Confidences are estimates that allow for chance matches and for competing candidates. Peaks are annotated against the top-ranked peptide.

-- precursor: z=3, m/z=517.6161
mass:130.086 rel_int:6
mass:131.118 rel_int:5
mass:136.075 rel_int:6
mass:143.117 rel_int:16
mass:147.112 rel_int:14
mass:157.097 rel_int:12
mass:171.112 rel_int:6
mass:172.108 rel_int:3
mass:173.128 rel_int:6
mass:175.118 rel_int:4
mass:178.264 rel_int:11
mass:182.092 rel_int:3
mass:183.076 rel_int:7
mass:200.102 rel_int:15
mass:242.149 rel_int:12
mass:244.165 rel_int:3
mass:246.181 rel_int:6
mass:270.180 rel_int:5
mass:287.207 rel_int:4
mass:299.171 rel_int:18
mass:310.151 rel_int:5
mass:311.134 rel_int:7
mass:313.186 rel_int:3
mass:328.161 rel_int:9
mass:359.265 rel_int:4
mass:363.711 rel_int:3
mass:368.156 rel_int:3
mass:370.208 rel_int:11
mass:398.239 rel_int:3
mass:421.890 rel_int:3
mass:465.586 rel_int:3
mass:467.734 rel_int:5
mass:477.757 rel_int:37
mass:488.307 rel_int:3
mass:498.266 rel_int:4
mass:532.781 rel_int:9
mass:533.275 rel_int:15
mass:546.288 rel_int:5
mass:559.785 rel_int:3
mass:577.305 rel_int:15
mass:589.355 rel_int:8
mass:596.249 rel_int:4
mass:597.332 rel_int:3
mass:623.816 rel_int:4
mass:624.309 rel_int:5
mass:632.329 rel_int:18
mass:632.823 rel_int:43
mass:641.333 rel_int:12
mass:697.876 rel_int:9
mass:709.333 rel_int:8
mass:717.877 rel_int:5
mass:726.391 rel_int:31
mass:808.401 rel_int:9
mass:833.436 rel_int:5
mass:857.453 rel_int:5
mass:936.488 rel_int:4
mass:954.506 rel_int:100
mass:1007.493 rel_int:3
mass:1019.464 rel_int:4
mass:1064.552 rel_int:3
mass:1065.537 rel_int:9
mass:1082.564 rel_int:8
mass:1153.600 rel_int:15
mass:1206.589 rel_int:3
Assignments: {"y1+": 147.112, "y2+": 246.181, "y3+": 359.265, "y4+": 488.307, "y5+": 589.355, "y6++": 363.711, "y7+": 857.453, "y8+": 954.506, "y8++": 477.757, "y9+": 1082.564, "y10+": 1153.600, "y10++": 577.305, "y11++": 641.333, "y12++": 697.876, "y12+++": 465.586, "y13++": 726.391, "b2+": 157.097, "b3+": 270.180, "b4+": 398.239, "b6+": 597.332, "y1-NH3+": 130.086, "y8-H2O+": 936.488, "y9-H2O+": 1064.552, "y9-NH3+": 1065.537, "y9-H2O++": 532.781, "y9-NH3++": 533.275, "y11-H2O++": 632.329, "y11-NH3++": 632.823, "y13-NH3++": 717.877, "b8-NH3+": 808.401, "int GL-CO": 143.117, "int GL": 171.112, "int QA-CO": 172.108, "int QA": 200.102, "int LQ": 242.149, "int GLQ": 299.171, "int LQA": 313.186, "int QAQ": 328.161, "int HTE": 368.156, "int GLQA": 370.208, "int PMHTE": 596.249, "int PMHTEL": 709.333}
Possible peptides:
  VGLQAQPMHTELVK (confident, 99%)
Elemental formula: C68H115N19O20S; Theoretical neutral mass: 1549.8286 Da; Precursor error: -1.4 ppm; Backbone bonds with an ion: 13 of 13; Protein match: Ankyrin 2 (ANK2, A0A2I3MZ30); Protein positions: 1221-1234

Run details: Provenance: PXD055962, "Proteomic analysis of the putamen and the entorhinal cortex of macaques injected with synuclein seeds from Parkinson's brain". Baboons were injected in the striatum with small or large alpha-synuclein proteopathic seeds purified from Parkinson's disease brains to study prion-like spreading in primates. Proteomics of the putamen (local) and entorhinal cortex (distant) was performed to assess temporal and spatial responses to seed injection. Sample conditions: organism: Papio (baboon). Enzyme: trypsin. Which instrument and fragmentation? Orbitrap Fusion Lumos and HCD.